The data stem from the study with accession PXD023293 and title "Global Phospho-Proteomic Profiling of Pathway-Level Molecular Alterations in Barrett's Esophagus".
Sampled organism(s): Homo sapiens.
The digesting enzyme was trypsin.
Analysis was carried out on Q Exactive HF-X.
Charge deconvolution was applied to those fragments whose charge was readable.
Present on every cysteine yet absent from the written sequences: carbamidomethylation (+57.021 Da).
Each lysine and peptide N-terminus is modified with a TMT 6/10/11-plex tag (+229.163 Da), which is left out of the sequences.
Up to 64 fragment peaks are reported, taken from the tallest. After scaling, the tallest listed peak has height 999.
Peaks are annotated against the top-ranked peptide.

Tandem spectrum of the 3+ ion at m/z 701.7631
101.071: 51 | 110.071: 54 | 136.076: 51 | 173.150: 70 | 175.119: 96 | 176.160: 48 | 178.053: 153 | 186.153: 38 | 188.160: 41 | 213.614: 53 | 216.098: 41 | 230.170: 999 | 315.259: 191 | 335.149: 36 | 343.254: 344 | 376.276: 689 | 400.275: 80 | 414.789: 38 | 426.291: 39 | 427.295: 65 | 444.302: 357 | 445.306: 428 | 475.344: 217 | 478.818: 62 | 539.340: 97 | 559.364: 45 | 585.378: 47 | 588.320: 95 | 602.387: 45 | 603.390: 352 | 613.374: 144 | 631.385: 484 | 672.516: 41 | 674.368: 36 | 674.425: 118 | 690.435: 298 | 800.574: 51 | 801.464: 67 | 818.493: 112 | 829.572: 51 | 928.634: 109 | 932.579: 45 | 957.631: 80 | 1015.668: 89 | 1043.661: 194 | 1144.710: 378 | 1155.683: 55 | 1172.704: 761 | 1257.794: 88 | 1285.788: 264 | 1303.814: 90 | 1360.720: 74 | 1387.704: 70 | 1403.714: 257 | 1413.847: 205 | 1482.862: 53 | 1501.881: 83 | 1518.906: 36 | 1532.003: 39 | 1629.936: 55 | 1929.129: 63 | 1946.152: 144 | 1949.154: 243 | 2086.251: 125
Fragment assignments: imm(Q) 101.071; tag ion 230.170; a1 315.259; b1 343.254; y1 376.276; b3++ 414.789; y2 475.344; b4++ 478.818; a2 672.516; y4 690.435; a3 800.574; y5-NH3 801.464; y5 818.493; a5 1015.668; b5 1043.661; a6 1144.710; b6-NH3 1155.683; b6 1172.704; a7 1257.794; b7 1285.788; b8 1413.847; b9-H2O 1482.862
Candidate: LKQQSELQSQVK (confidence 0.99)
PTMs: only the fixed ones
Molecular formula: C84[13C]12H166N21[15N]3O27
Precursor mass error: +0.3 ppm
Bonds covered: 9 of 11